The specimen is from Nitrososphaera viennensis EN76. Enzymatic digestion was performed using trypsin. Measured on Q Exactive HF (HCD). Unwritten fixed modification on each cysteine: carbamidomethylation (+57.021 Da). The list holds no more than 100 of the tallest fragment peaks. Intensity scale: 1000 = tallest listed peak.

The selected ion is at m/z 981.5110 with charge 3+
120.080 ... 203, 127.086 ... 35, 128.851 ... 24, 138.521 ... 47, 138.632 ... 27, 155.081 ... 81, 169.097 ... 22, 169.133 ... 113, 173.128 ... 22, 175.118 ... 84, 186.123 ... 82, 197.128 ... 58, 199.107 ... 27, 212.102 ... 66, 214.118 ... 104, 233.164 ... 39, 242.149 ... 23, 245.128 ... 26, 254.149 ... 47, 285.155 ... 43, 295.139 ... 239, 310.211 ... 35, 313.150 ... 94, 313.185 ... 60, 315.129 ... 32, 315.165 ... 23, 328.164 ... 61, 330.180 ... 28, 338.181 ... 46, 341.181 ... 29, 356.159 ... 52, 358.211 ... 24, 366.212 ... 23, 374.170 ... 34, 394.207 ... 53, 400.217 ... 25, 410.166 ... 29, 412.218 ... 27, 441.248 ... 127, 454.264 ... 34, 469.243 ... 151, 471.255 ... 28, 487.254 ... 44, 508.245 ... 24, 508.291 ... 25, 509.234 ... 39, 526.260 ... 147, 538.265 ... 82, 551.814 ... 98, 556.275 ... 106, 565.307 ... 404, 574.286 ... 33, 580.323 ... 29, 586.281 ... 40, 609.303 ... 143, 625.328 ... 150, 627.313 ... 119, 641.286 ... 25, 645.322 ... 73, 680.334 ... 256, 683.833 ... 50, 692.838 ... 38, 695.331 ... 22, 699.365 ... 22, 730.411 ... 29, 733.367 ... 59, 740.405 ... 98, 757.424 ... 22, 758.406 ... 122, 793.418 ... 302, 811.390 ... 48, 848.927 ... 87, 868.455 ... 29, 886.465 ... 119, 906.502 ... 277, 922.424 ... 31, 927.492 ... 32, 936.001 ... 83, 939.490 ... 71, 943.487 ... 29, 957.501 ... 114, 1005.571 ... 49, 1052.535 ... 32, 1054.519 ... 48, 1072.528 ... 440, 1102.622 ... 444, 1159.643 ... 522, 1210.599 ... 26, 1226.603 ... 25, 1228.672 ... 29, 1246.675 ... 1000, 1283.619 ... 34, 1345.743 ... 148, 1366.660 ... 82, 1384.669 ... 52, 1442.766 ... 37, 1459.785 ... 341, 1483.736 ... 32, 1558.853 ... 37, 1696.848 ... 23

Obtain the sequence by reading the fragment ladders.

Precursor m/z = 981.5110, charge = 3+, neutral mass = 2941.511 Da.

y ladder, read from the C-terminal end, beginning with water plus a proton (19.018):
y1 175.118: +156.100 = R
y2 338.181: +163.063 = Y
y4 508.291: +170.110 = tentatively A + V, or G + L/I, order unknown
y5 565.307: +57.016 = G
y6 680.334: +115.027 = D
y7 793.418: +113.084 = L/I
y8 906.502: +113.084 = L/I
y9 1005.571: +99.069 = V
y10 1102.622: +97.051 = P
y11 1159.643: +57.021 = G
y12 1246.675: +87.032 = S
y13 1345.743: +99.068 = V
y14 1459.785: +114.042 = N
y15 1558.853: +99.068 = V
Remaining mass between the last y ion and MH+: 1383.67 = unidentified residues

Stepping through the b ions from the N-terminus, beginning from a proton (1.007):
b(n) 374.170: +373.163 = unidentified residues
b(n) 487.254: +113.084 = L/I
b(n) 574.286: +87.032 = S
b(n) 645.322: +71.036 = A
b(n) 758.406: +113.084 = L/I
b(n) 886.465: +128.059 = Q
b(n) 957.501: +71.036 = A
b(n) 1072.528: +115.027 = D
b(n) 1226.603: +154.075 = tentatively G + P, order unknown
b(n) 1283.619: +57.016 = G
b(n) 1384.669: +101.050 = T
b(n) 1483.736: +99.067 = V
b(n) 1696.848: +213.112 = tentatively G + R, or N + V, order unknown

These steps get as far as (373.163 Da)LSALQAD(154.075 Da)GTVNVSGPVLLDG(170.110 Da)YR, leaving the gaps open. Mass does not tell L from I, so L stands for either.

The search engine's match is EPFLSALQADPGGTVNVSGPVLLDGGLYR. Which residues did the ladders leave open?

EPF accounts for the 373.163 gap (calc. 373.164).
PG accounts for the 154.075 gap (calc. 154.074).
GL accounts for the 170.110 gap (calc. 170.106).
Whole peptide: calculated 2941.519 Da, measured 2941.511.

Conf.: almost certain, 99%
Peak annotations:
m/z 1246.675: y12
m/z 1159.643: y11
m/z 1102.622: y10
m/z 1072.528: b10
m/z 565.307: y5
m/z 1459.785: y14
m/z 793.418: y7
m/z 906.502: y8
m/z 680.334: y6
m/z 120.080: immonium F
m/z 469.243: b4-H2O
m/z 1345.743: y13
m/z 526.260: PGGTVN internal
m/z 758.406: b7
m/z 627.313: b6-H2O
m/z 886.465: b8
m/z 957.501: b9
m/z 169.133: PV-CO internal
m/z 556.275: b5-H2O
m/z 214.118: VN internal
m/z 551.814: y10^2
m/z 313.150: PGGT internal
m/z 175.118: y1
m/z 936.001: y19^2
m/z 186.123: VN-CO internal
m/z 1366.660: b14-H2O
m/z 155.081: PG internal
m/z 645.322: b6
m/z 939.490: b9-H2O
m/z 212.102: PGG internal
m/z 313.185: ALQ internal
m/z 197.128: PV internal
m/z 356.159: b3-H2O
m/z 1384.669: b14
m/z 1005.571: y9
m/z 1054.519: b10-H2O
m/z 254.149: GPV internal
m/z 338.181: y2
m/z 487.254: b4
m/z 1442.766: y14-NH3
m/z 1558.853: y15
m/z 310.211: PVL internal
m/z 127.086: PG-CO internal
m/z 1283.619: b13
m/z 374.170: b3
m/z 574.286: b5
m/z 1483.736: b15
m/z 927.492: y19-NH3^2
m/z 315.129: QAD internal
m/z 1228.672: y12-H2O
m/z 580.323: y11^2
m/z 868.455: b8-H2O
m/z 730.411: a7
m/z 341.181: VSGP internal
m/z 412.218: PGGTV internal
m/z 199.107: a2
m/z 245.128: PF internal
m/z 400.217: SALQ internal
m/z 508.291: y4
m/z 1226.603: b12
m/z 358.211: PFL internal
m/z 315.165: TVN internal
m/z 242.149: LQ internal
m/z 1696.848: b17